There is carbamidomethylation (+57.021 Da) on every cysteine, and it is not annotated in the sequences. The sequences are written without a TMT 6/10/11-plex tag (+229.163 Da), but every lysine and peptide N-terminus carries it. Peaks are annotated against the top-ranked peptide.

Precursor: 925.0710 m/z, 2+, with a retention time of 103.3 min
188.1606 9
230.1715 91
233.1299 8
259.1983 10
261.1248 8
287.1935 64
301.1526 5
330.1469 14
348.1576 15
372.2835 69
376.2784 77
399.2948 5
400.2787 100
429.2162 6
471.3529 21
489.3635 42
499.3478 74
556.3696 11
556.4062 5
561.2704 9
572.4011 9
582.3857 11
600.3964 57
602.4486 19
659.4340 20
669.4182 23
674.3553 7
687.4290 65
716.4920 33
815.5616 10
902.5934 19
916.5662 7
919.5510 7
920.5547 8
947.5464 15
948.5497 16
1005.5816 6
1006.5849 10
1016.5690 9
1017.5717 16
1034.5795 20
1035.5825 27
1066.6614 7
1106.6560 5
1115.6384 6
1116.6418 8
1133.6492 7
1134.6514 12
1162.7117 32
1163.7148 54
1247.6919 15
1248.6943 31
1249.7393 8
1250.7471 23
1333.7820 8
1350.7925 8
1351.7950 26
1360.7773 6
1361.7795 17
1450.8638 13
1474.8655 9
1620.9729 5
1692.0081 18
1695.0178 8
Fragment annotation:
m/z 230.17: intact tag
m/z 233.13: int. PY-CO
m/z 259.20: a1+
m/z 261.12: int. PY
m/z 287.19: b1+
m/z 301.15: int. SVN
m/z 330.15: int. SPY-H2O
m/z 348.16: int. SPY
m/z 372.28: a2+
m/z 376.28: y1+
m/z 400.28: b2+
m/z 471.35: a3+
m/z 489.36: y2+
m/z 499.35: b3+
m/z 561.27: int. PYSVN
m/z 572.40: a4+
m/z 582.39: b4-H2O+
m/z 600.40: b4+
m/z 602.45: y3+
m/z 659.43: a5+
m/z 669.42: b5-H2O+
m/z 674.36: int. PYSVNL
m/z 687.43: b5+
m/z 716.49: y4+
m/z 815.56: y5+
m/z 902.59: y6+
m/z 919.55: a7+
m/z 947.55: b7+
m/z 948.55: b7+ isotope
m/z 1006.58: a8+
m/z 1016.57: b8-H2O+
m/z 1034.58: b8+
m/z 1115.64: b9-H2O+
m/z 1116.64: b9-H2O+ isotope
m/z 1133.65: b9+
m/z 1162.71: y8+
m/z 1247.69: b10+
m/z 1249.74: y9+
m/z 1350.79: y10+
m/z 1360.78: b11+
Sequence: GIVTSPYSVNLLK 0.99
Molecular formula: C80[13C]8H147N17[15N]2O23
Calculated mass: 1848.1126 Da
Explained intensity: 76%
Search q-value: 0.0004
Protein: Methylthioribose-1-phosphate isomerase (mtnA, B8FRM1)
Order not shown by the fragments: P6-Y7

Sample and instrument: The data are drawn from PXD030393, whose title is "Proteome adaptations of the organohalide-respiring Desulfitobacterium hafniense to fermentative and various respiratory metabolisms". The sample under study is from Desulfitobacterium hafniense DCB-2. Protease: trypsin. Spectra from Orbitrap Fusion Lumos, fragmentation method HCD.